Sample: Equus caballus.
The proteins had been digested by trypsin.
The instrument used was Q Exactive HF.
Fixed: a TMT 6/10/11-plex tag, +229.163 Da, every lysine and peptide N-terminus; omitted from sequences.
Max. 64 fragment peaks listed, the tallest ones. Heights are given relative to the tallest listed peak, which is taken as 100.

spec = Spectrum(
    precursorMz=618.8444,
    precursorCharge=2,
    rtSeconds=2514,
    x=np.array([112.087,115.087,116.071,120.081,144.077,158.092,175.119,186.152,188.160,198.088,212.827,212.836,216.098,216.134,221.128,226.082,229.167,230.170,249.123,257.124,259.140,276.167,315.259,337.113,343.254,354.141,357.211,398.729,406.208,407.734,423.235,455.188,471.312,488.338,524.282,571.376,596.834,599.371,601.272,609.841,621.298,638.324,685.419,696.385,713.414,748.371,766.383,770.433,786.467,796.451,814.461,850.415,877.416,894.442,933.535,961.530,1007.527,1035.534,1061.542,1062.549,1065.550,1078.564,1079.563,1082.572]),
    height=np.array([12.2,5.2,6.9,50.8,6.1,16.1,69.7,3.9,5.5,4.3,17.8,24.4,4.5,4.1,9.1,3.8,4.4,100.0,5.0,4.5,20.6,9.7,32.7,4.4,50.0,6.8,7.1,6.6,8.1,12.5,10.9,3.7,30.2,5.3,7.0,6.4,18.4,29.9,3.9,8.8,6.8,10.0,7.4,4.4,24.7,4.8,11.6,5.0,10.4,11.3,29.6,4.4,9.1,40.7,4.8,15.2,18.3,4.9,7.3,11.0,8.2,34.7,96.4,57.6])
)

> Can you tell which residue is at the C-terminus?
Arginine, i.e. R.

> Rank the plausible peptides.
  IQQNTFTR (99%)

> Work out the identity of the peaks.
175.119  y1
276.167  y2
423.235  y3
524.282  y4
638.324  y5
766.383  y6
894.442  y7
343.254  b1
471.312  b2
599.371  b3
713.414  b4
814.461  b5
961.530  b6
158.092  y1-NH3
259.140  y2-NH3
406.208  y3-NH3
621.298  y5-NH3
748.371  y6-H2O
877.416  y7-NH3
696.385  b4-NH3
796.451  b5-H2O
315.259  a1
571.376  a3
685.419  a4
786.467  a5
933.535  a6
609.841  p-H2O²⁺
198.088  internal-NT-H2O
216.098  internal-NT
221.128  internal-TF-CO
249.123  internal-TF
257.124  internal-QQ
112.087  R-NH3 immonium
120.081  F immonium
230.170  intact tag